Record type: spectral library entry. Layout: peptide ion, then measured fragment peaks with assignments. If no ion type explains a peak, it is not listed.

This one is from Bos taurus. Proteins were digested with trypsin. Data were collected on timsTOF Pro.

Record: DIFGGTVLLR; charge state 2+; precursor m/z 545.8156
add_peak(229.120, 583) "b2"
add_peak(288.201, 218) "y2"
add_peak(384.265, 373) "y3-NH3"
add_peak(401.291, 361) "y3"
add_peak(422.755, 386) "y8-H2O++"
add_peak(431.761, 1334) "y8++"
add_peak(500.352, 503) "y4"
add_peak(536.809, 243) "precursor-H2O++"
add_peak(601.407, 470) "y5"
add_peak(658.425, 3537) "y6"
add_peak(697.439, 558) "y7-H2O"
add_peak(715.445, 9999) "y7"
add_peak(844.518, 189) "y8-H2O"
add_peak(862.511, 8730) "y8"
Confidence: 99%